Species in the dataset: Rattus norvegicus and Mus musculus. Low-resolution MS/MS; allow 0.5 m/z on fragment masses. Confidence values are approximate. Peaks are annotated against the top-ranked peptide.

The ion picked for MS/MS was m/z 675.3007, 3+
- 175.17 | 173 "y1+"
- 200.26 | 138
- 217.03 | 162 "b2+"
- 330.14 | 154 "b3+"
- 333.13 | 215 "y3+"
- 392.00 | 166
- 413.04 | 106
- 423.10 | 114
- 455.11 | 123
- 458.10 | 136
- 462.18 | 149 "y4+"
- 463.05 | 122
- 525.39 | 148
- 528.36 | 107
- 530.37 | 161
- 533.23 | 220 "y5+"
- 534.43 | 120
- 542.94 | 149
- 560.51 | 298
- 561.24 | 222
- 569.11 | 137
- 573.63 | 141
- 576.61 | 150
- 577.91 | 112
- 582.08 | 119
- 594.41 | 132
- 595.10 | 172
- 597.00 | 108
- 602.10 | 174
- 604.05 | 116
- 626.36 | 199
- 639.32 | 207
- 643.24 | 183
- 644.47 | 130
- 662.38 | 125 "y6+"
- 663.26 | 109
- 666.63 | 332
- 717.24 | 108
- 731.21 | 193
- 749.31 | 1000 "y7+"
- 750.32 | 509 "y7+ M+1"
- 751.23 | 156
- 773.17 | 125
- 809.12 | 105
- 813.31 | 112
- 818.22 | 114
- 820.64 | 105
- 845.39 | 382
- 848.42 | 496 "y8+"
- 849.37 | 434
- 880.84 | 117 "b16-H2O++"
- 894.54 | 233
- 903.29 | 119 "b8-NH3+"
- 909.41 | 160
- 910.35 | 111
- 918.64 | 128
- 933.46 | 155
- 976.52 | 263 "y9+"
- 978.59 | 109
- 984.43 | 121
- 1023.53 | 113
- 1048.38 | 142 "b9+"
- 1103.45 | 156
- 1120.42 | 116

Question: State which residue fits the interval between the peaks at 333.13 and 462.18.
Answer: The difference is 129.05, which corresponds to glutamate (E), residue mass 129.04.

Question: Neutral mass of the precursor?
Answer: Subtract 1.00728 from the m/z and multiply the result by 3: 2022.880 Da.

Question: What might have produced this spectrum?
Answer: SELQDM[Oxidation]EAQQVSEAESAR [99%]

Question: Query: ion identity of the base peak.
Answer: m/z 749.31: y7+, the last 7 residues (SEAESAR), charge 1+.

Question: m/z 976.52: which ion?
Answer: m/z 976.52: y9+, the last 9 residues (QVSEAESAR), charge 1+.